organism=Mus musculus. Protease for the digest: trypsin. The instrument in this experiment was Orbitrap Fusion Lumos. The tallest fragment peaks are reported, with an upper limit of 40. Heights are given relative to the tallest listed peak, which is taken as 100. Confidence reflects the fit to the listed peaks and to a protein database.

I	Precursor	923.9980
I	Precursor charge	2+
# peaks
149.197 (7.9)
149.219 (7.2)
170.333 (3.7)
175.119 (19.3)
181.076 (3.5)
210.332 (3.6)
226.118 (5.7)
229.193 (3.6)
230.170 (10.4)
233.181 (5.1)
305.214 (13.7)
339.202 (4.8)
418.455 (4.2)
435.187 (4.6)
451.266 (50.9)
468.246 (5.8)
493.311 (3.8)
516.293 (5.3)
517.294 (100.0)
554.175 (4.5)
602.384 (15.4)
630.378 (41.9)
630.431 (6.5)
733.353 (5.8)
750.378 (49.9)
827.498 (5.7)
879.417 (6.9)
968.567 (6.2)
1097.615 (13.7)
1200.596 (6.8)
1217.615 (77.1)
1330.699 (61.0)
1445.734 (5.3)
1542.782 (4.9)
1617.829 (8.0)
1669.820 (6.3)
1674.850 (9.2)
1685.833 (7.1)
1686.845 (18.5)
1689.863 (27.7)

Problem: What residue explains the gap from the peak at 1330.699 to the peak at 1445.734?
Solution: For a gap of 115.035, the match is aspartate (D), with residue mass 115.027.

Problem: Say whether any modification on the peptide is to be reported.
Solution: Yes. To report: a TMTpro tag on the N-terminus.

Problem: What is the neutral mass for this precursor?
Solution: (m/z − 1.00728) × 2 = 1845.981 Da.

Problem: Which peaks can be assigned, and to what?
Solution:
175.119 y1 +R
451.266 y3 +YL
750.378 y6 +PSD
879.417 y7 +E
1217.615 y10 +PQL
1330.699 y11 +I
1445.734 y12 +D
517.294 b2 +[TMTpro]-PD
630.378 b3 +I
968.567 b6 +PQL
1097.615 b7 +E
733.353 y6-NH3
1200.596 y10-NH3
602.384 a3
226.118 internal PQ
339.202 internal IPQ
468.246 internal PQLE
305.214 tag ion

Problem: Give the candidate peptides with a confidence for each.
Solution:
1) [TMTpro]-PDIPQLEPSDYLR (prob. 0.99)

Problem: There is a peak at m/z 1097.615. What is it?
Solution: The signal at m/z 1097.615 is annotated b7: the first 7 residues (PDIPQLE), charge 1+.